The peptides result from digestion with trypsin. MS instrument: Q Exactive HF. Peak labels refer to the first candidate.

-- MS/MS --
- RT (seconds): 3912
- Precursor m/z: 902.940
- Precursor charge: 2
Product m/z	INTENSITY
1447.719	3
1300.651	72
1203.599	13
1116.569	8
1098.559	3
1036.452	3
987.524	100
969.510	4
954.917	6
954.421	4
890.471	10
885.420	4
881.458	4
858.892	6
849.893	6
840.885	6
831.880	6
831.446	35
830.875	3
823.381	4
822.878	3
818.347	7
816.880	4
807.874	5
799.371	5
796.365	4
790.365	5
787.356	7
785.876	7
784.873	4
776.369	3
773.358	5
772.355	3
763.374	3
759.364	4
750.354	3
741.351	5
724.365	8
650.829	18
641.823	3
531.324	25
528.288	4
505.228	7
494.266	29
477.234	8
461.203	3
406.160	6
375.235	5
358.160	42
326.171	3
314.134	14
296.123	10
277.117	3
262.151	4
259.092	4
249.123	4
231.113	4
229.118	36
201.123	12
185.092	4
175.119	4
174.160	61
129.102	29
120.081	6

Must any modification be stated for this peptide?
Nope.

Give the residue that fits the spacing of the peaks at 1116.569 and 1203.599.
The spacing of 87.030 matches serine (S), whose residue mass is 87.032.

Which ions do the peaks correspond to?
y1 175.119; y2 262.151; y3 375.235; y5 531.324; y8 890.471; y9 987.524; y9^2 494.266; y10 1116.569; y11 1203.599; y12 1300.651; y12^2 650.829; y13 1447.719; y13^2 724.365; b2 229.118; b3 358.160; b4 505.228; b7 818.347; y9-18 969.510; y10-18 1098.559; y12-18^2 641.823; a2 201.123; a4 477.234; a7 790.365; int(PS) 185.092; int(EF-28) 249.123; int(EE) 259.092; int(EF) 277.117; int(PSE-18) 296.123; int(PSE) 314.134; int(EEF) 406.160; int(EFPS) 461.203; imm. F 120.081

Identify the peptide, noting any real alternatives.
VEEFPSEPPFDGVISR [secure]

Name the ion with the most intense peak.
The m/z 987.524 peak is y9, meaning the last 9 residues (PPFDGVISR), charge 1+.

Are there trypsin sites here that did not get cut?
It has none.

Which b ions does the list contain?
b2, b3, b4 and b7.